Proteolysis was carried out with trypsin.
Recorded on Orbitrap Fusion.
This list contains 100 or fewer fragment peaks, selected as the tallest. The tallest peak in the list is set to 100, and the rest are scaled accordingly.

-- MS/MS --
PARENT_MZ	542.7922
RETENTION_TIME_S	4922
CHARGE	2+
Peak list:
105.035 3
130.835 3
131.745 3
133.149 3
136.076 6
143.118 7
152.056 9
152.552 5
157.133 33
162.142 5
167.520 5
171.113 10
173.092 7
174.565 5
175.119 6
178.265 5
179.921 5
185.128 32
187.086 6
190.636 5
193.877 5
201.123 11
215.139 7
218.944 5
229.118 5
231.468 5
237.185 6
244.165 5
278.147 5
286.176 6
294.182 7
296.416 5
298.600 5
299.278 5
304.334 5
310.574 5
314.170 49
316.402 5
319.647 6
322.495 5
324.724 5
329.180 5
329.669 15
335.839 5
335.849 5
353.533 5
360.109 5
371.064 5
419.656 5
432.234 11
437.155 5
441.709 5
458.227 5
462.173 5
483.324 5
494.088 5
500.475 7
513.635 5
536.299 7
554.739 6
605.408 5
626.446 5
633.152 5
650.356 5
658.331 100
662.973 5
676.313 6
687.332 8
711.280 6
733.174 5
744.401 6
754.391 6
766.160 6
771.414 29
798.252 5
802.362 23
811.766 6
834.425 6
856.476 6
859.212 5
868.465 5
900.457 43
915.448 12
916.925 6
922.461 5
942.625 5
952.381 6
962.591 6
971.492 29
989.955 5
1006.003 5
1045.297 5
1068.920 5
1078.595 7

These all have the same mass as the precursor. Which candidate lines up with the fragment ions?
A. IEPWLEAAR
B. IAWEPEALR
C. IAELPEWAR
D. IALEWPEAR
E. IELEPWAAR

C
In terms of matched b and y ions, the counts are 2 for A, 4 for B, 9 for C, 6 for D and 2 for E.

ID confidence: very high
Fragment annotation: {"175.119": "y1+", "432.234": "y3+", "658.331": "y5+", "329.669": "y5++", "771.414": "y6+", "900.457": "y7+", "971.492": "y8+", "185.128": "b2+", "314.170": "b3+", "754.391": "y6-NH3+", "157.133": "a2+", "286.176": "a3+"}